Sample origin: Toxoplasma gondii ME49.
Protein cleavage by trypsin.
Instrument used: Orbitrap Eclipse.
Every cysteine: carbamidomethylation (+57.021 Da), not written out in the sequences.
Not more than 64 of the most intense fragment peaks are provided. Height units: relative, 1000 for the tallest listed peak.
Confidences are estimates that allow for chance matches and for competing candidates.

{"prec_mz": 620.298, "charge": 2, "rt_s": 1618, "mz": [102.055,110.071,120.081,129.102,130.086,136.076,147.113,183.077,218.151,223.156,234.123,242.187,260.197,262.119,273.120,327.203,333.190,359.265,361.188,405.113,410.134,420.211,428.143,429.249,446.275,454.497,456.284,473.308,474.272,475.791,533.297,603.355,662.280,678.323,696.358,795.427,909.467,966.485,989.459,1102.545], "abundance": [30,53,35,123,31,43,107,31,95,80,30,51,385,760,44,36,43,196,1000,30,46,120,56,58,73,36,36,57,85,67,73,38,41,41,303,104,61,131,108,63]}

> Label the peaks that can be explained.
147.113 y1 +K | 218.151 y2 +A | 420.211 y4 +SD | 533.297 y5 +I | 696.358 y6 +Y | 795.427 y7 +V | 909.467 y8 +N | 966.485 y9 +G | 129.102 y1-H2O | 130.086 y1-NH3 | 428.143 b5-NH3 | 273.120 int. TGN | 136.076 immonium Y

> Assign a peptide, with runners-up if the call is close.
GDTGNVYISDAK
Match confidence: 99%